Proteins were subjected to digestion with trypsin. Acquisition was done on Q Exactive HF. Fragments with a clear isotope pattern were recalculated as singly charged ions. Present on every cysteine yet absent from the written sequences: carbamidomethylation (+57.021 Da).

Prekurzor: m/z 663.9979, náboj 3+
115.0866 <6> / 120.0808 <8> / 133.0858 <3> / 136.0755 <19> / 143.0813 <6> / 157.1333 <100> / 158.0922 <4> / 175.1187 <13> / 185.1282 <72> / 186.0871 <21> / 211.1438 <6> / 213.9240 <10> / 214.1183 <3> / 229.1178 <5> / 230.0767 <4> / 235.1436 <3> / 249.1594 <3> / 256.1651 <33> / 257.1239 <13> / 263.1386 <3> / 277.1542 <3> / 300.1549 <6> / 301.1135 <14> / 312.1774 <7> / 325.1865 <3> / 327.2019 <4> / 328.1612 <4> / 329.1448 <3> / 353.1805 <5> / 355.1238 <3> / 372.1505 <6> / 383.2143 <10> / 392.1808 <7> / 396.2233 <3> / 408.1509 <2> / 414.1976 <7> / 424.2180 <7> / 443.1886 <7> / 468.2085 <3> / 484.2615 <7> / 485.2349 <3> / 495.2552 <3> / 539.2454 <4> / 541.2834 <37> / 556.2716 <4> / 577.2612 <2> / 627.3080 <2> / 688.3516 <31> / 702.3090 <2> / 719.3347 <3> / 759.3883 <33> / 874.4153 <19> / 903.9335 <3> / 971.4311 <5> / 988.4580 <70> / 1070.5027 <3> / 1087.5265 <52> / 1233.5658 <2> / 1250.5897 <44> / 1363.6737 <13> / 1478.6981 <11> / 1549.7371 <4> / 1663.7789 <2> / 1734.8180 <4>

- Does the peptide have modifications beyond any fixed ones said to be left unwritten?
  No, there is none to report.

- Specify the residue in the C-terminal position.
  Arginine (R).

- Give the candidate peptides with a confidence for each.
  ALAANADLYVNDAFGTAHR
Posterior probability: 99%
Alternatives: none

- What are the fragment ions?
  175.12: y1, 312.18: y2, 383.21: y3, 484.26: y4, 541.28: y5, 688.35: y6, 759.39: y7, 874.42: y8, 988.46: y9, 1087.53: y10, 1250.59: y11, 1363.67: y12, 1478.70: y13, 1549.74: y14, 1663.78: y15, 1734.82: y16, 185.13: b2, 256.17: b3, 327.20: b4, 627.31: b7, 158.09: y1-NH3, 971.43: y9-NH3, 1070.50: y10-NH3, 1233.57: y11-NH3, 424.22: b5-NH3, 495.26: b6-NH3, 157.13: a2, 115.09: int(AA-CO), 143.08: int(AA), 186.09: int(AN), 214.12: int(VN), 229.12: int(DL), 230.08: int(ND), 235.14: int(YV-CO), 249.16: int(LY-CO), 257.12: int(AAN), 263.14: int(YV), 277.15: int(LY), 300.15: int(ADL), 301.11: int(NAD), 328.16: int(AANA), 329.14: int(VND), 372.15: int(ANAD), 392.18: int(DLY), 414.20: int(NADL), 120.08: immonium F, 136.08: immonium Y